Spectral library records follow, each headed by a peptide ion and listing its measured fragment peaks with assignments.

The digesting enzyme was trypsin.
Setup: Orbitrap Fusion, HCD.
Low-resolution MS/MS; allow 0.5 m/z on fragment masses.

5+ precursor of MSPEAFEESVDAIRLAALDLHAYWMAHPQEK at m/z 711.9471
1. (120.20,203) <immonium F>
2. (129.17,163) <y1-H2O>
3. (146.01,259)
4. (147.15,177)
5. (191.05,654) <a2>
6. (199.08,433)
7. (219.05,341) <b2>
8. (227.08,641)
9. (249.08,246)
10. (251.17,168) <y4^2+>
11. (277.05,186)
12. (298.08,420) <b3-H2O>
13. (314.13,88)
14. (322.16,74)
15. (355.21,93) <y6^2+>
16. (385.17,103)
17. (386.30,69)
18. (406.14,77)
19. (417.24,90) <a4>
20. (445.24,128) <b4>
21. (466.59,216)
22. (491.46,103)
23. (501.20,738) <y4>
24. (502.15,235) <y4 isotope>
25. (504.30,590)
26. (505.27,114)
27. (574.26,145)
28. (584.36,118)
29. (630.68,231)
30. (659.48,158)
31. (664.80,148)
32. (668.55,994)
33. (687.66,201)
34. (699.43,350) <y11^2+>
35. (716.90,149)
36. (724.24,155)
37. (755.79,385)
38. (793.59,378)
39. (817.17,420) <y21^3+>
40. (828.35,234)
41. (835.37,302)
42. (850.38,265) <y22^3+>
43. (879.14,343) <y23^3+>
44. (879.79,330)
45. (914.52,400)
46. (915.69,221)
47. (916.73,203)
48. (922.42,753) <y24^3+>
49. (923.12,189)
50. (965.50,999) <y25^3+>
51. (1014.39,431) <y26^3+ or b19-H2O^2+>
52. (1026.45,224) <y8>
53. (1027.44,93) <y8 isotope>
54. (1038.24,329) <y27^3+>
55. (1075.35,143)
56. (1081.13,250) <y28^3+>
57. (1125.48,121)
58. (1126.43,64)
59. (1189.47,173) <y9>
60. (1190.49,115) <y9 isotope>
61. (1254.58,60)
62. (1260.51,176) <y10>
63. (1261.55,118) <y10 isotope>
64. (1384.64,58)
Conf.: very high

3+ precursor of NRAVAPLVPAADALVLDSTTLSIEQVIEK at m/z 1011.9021
1. (129.14,389) <y1-H2O>
2. (136.15,148) <b2^2+>
3. (159.14,230)
4. (226.06,156)
5. (258.11,214) <y2-H2O>
6. (261.01,254)
7. (299.06,144)
8. (353.20,132)
9. (355.13,396)
10. (371.06,161)
11. (389.17,304) <y3>
12. (426.12,273)
13. (512.30,160) <b5>
14. (557.34,135)
15. (588.23,220) <b12^2+>
16. (616.18,171) <y5>
17. (624.18,365) <b13^2+>
18. (680.61,232) <b14^2+>
19. (729.71,249)
20. (733.23,148)
21. (734.43,146)
22. (783.29,167)
23. (793.30,174)
24. (805.17,171)
25. (821.41,999) <b8>
26. (822.39,454) <b8 isotope>
27. (857.25,136)
28. (858.38,167) <y7>
29. (875.17,219)
30. (943.55,145)
31. (945.53,342) <y8>
32. (962.69,207)
33. (980.32,140)
34. (984.47,153)
35. (991.97,206)
36. (1002.44,174)
37. (1082.25,211)
38. (1085.86,214)
39. (1099.18,231)
40. (1123.35,205)
41. (1159.64,242) <y10>
42. (1160.75,257)
43. (1182.49,227)
44. (1188.58,200)
45. (1197.76,197)
46. (1246.64,206) <b13>
47. (1255.13,300)
48. (1259.48,162)
49. (1260.63,157) <y11>
50. (1266.91,139)
51. (1293.39,158)
52. (1310.23,291)
53. (1320.17,160)
54. (1359.69,178) <b14>
55. (1362.42,143)
56. (1377.44,195)
57. (1397.90,175)
58. (1445.31,154)
59. (1462.58,227) <y13>
60. (1467.54,171)
61. (1488.07,197)
62. (1525.30,139)
63. (1575.80,149) <y14>
64. (1577.08,140)
Conf.: very high

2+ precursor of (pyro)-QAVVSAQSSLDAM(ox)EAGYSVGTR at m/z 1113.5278
1. (129.08,291)
2. (136.09,307) <immonium Y>
3. (159.03,172)
4. (175.14,305) <y1>
5. (187.08,178)
6. (199.18,158)
7. (215.14,149)
8. (276.13,151) <y2>
9. (282.06,258) <b3>
10. (287.10,179)
11. (333.13,696) <y3>
12. (353.13,375) <a4>
13. (375.20,188)
14. (381.19,706) <b4>
15. (382.23,153) <b4 isotope>
16. (386.19,188)
17. (432.24,220) <y4>
18. (450.19,362) <b5-H2O>
19. (468.18,471) <b5>
20. (519.18,774) <y5>
21. (520.34,153) <y5 isotope>
22. (521.21,596) <b6-H2O>
23. (539.26,242) <b6>
24. (571.23,241)
25. (572.41,194)
26. (682.34,175) <y6>
27. (701.24,186)
28. (739.32,721) <y7>
29. (740.28,259) <y7 isotope>
30. (754.30,584) <b8>
31. (805.25,161)
32. (810.31,614) <y8>
33. (811.31,229) <y8 isotope>
34. (823.37,160) <b9-H2O>
35. (887.38,180)
36. (936.28,166) <b10-H2O>
37. (939.41,742) <y9>
38. (940.50,253) <y9 isotope>
39. (947.49,176)
40. (948.71,158)
41. (999.45,227)
42. (1070.44,788)
43. (1071.40,154)
44. (1081.39,178)
45. (1103.54,242)
46. (1140.52,230) <b12>
47. (1141.51,704)
48. (1142.52,188)
49. (1256.49,999)
50. (1257.60,443)
51. (1342.43,206)
52. (1369.60,411)
53. (1373.77,165)
54. (1381.56,154)
55. (1429.05,221)
56. (1456.59,571)
57. (1457.78,297)
58. (1543.73,745)
59. (1544.74,353)
60. (1595.66,516)
61. (1596.68,625)
62. (1597.69,209)
63. (1598.82,177)
64. (1671.69,178)
Conf.: high